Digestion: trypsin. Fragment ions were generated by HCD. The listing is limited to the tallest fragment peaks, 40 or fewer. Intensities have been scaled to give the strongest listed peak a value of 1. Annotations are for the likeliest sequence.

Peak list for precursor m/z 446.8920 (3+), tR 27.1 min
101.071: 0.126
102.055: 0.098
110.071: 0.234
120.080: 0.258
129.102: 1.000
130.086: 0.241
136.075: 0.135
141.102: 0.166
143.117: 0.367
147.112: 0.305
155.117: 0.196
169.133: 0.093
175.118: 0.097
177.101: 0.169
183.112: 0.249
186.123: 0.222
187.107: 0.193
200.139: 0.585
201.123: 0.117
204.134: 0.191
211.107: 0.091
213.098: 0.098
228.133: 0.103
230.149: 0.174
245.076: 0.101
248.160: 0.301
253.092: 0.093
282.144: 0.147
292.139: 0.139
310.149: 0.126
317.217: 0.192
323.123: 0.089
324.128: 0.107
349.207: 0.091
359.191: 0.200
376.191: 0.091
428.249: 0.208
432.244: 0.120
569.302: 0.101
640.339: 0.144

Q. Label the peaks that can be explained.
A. 129.10 (y1-H2O), 200.14 (a2), 147.11 (y1), 130.09 (y1-NH3), 110.07 (immonium H), 186.12 (y2-H2O), 187.11 (y2-NH3), 317.22 (y3), 204.13 (y2), 640.34 (y6), 101.07 (immonium Q), 432.24 (y4), 324.13 (internal-AHD), 228.13 (b2), 569.30 (y5), 102.06 (immonium E), 211.11 (b2-NH3), 376.19 (y7-NH3++)

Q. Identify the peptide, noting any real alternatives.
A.
#1 NLEDVQAHDLGK	very strong

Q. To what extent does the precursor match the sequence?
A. Compared with the calculated m/z (446.8931), the error amounts to -2.5 ppm.

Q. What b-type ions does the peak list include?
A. b2.

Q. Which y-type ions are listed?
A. y1, y2, y3, y4, y5 and y6.

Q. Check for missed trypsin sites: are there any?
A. The peptide contains none.